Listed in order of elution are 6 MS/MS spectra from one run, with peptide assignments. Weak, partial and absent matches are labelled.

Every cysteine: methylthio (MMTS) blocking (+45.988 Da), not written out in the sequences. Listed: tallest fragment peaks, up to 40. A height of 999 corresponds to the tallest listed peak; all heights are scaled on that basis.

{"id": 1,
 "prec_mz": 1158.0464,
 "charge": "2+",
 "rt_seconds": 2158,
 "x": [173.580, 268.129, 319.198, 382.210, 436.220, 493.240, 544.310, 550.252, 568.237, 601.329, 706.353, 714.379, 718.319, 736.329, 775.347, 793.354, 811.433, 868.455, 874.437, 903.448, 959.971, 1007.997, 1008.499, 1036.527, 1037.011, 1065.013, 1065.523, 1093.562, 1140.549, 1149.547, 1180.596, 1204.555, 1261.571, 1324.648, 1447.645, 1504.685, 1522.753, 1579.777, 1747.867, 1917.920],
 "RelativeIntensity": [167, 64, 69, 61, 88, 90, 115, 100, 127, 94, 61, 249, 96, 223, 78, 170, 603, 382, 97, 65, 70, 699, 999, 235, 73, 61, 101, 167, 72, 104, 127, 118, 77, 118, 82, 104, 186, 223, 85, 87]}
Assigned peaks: 319.198 [y3]; 1008.499 [y12]; 1149.547 [b14]; 1324.648 [y16]; 1447.645 [b18-H2O]; 1504.685 [b19-H2O]
Matches: {"VTGTGTGTGTGTGTGTGTGTGTGTGTAK": "60%", "none of these": "40%"}
Precursor neutral mass: 2314.078 Da

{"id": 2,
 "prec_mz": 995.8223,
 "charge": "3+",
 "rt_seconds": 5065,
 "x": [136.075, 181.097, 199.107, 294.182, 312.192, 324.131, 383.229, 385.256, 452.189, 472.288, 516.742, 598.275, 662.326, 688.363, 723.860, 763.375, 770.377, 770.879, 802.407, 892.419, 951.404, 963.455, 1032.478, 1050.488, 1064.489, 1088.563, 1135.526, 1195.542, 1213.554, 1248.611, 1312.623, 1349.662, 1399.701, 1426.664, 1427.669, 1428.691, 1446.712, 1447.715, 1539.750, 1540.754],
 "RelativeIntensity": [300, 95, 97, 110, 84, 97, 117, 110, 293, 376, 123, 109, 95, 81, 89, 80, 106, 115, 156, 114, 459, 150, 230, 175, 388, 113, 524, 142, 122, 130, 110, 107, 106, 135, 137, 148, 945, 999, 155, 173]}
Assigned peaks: 136.075 [immonium Y]; 181.097 [int(PT-H2O)]; 199.107 [int(PT)]; 294.182 [int(PLT-H2O)]; 312.192 [int(PLT)]; 324.131 [b3]; 383.229 [int(PTIA)]; 385.256 [y3]; 452.189 [b4]; 472.288 [y4]; 516.742 [b10-H2O++]; 598.275 [b11-H2O++]; 662.326 [b6]; 688.363 [y6]; 723.860 [y13++]; 763.375 [b7]; 770.377 [b14++]; 770.879 [b14++ M+1]; 802.407 [y7]; 892.419 [b8]; 951.404 [y8]; 963.455 [b9]; 1032.478 [b10-H2O]; 1050.488 [b10]; 1064.489 [y9]; 1135.526 [y10]; 1195.542 [b11-H2O]; 1213.554 [b11]; 1248.611 [y11]; 1312.623 [b12]; 1349.662 [y12]; 1426.664 [b13]; 1427.669 [b13 M+1]; 1428.691 [y13-H2O]; 1446.712 [y13]; 1447.715 [y13 M+1]; 1539.750 [b14]; 1540.754 [b14 M+1]
Matches: {"ADHQPLTEASYVNLPTIALCNTDSPLR": "99%"}
PTMs: only the fixed ones
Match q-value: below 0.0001
Organism: Mus musculus
Precursor neutral mass: 2984.445 Da

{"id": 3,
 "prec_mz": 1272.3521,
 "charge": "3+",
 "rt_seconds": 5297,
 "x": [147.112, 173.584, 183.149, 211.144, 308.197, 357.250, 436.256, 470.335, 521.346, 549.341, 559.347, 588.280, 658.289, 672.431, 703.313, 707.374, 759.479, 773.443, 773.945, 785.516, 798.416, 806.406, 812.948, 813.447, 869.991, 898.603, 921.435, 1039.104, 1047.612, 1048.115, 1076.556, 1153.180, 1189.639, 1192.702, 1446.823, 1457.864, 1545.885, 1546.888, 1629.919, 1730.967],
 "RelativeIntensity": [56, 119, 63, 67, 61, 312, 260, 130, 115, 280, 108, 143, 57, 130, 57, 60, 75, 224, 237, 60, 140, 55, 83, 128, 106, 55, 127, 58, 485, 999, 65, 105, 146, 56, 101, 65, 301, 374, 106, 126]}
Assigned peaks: 147.112 [y1]; 559.347 [y5]; 672.431 [y6]; 785.516 [y7]; 898.603 [y8]; 1457.864 [y14]; 1629.919 [y16]; 1730.967 [y17]
Matches: {"[-17.0265]-QIQHPTASLIAKVATAQDDITGDGTTSNVLIIGELLK": "60%", "none of these": "40%"}
Precursor neutral mass: 3814.034 Da
Likely co-fragmented peptide: LSSSFGNLDPFGTGQPLPPLQIPQQSAQHSIVLPLK, charge 3, m/z 1271.35; its peaks: 357.250 [y3]; 470.335 [y4]; 806.406 [b8]; 921.435 [b9]; 1192.702 [y11]; 1545.885 [y14]

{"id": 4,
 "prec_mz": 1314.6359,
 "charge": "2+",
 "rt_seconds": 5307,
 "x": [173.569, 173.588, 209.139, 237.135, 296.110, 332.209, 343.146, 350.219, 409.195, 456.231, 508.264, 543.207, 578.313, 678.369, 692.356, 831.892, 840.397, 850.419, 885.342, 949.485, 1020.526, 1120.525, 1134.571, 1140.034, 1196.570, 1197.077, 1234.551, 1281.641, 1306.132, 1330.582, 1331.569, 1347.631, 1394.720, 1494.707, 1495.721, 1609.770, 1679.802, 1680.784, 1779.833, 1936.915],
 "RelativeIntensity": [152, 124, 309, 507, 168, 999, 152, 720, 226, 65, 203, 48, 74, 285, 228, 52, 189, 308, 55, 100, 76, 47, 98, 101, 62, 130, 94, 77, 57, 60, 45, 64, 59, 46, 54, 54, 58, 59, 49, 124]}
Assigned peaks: 209.139 [a2]; 237.135 [b2]; 296.110 [y2]; 332.209 [b3-H2O]; 343.146 [int(PMN)]; 350.219 [b3]; 409.195 [y3]; 456.231 [int(IPMN)]; 508.264 [y4]; 543.207 [int(PNTDD)]; 578.313 [b5]; 678.369 [y6]; 692.356 [b6]; 831.892 [b15-NH3++]; 840.397 [b15++]; 850.419 [y8]; 949.485 [y9]; 1020.526 [y10]; 1134.571 [y11]; 1140.034 [y21++]; 1196.570 [y22++]; 1197.077 [y22++ M+1]; 1234.551 [b11]; 1281.641 [y12]; 1306.132 [precursor-NH3++]; 1347.631 [b12]; 1394.720 [y13]; 1494.707 [b13]; 1495.721 [b13 M+1]; 1679.802 [b15]; 1936.915 [y18]
Matches: {"HVIPMNPNTDDLFNAVGDGIVLCK": "99%"}
PTMs: only the fixed ones
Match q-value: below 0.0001
Organism: Mus musculus
Precursor neutral mass: 2627.257 Da

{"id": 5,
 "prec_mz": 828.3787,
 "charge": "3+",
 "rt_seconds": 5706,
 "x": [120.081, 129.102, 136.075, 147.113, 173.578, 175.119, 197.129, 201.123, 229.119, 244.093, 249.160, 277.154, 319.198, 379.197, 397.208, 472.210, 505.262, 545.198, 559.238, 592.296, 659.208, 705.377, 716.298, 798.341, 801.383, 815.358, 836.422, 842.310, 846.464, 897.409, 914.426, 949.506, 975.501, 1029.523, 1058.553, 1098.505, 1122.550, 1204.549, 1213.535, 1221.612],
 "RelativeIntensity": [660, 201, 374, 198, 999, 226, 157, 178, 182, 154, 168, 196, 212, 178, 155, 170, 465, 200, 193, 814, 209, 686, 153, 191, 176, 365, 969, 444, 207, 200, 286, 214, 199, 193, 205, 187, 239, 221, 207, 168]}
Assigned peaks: 129.102 [y1-H2O]; 147.113 [y1]; 201.123 [y2-NH3]; 229.119 [int(LD)]; 244.093 [int(DGA)]; 319.198 [y3]; 505.262 [y5]; 559.238 [b6]; 592.296 [y6]; 705.377 [y7]; 815.358 [b9]; 836.422 [y8]; 914.426 [b10]; 949.506 [y9]; 1098.505 [y10]; 1213.535 [y11]
Matches: {"AEGSDVANAVLDGADCIMLSGETAK": "99%"}
PTMs: only the fixed ones
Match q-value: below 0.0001
Organism: Mus musculus
Precursor neutral mass: 2482.114 Da

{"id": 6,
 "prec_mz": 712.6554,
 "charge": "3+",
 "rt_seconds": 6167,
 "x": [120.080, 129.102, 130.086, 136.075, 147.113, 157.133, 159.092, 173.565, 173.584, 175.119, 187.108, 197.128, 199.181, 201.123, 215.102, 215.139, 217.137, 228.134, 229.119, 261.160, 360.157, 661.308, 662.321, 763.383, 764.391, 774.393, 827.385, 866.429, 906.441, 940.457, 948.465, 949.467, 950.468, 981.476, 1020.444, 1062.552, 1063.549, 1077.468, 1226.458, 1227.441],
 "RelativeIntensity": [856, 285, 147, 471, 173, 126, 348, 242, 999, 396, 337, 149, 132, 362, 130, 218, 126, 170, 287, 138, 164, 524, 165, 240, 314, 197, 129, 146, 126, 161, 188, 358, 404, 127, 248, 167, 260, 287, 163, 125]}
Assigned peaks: 159.092 [immonium W]; 175.119 [y1]; 187.108 [a2]; 215.102 [b2]; 228.134 [int(GGI)]; 661.308 [y5]; 774.393 [y6]; 1020.444 [y8]; 1077.468 [y9]; 1226.458 [y10]
Matches: {"DVGGIVLANACGPCIGQWDR": "90%"}
PTMs: only the fixed ones
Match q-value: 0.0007
Organism: Mus musculus
Precursor neutral mass: 2134.944 Da

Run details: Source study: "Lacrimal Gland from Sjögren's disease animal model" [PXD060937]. Biological source: Mus musculus. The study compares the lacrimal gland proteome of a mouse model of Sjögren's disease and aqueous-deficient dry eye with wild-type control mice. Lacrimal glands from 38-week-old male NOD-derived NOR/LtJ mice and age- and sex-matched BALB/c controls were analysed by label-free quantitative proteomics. Experimental condition: material: lacrimal gland; strain: NOR/LtJ (NOD-derived); health: Sjögren's disease model (dry eye); time: 38 weeks of age; extract: urea lysate, S-Trap tryptic digest. Proteolytic enzyme: trypsin. Instrument: Orbitrap Fusion ETD (fragmentation by HCD).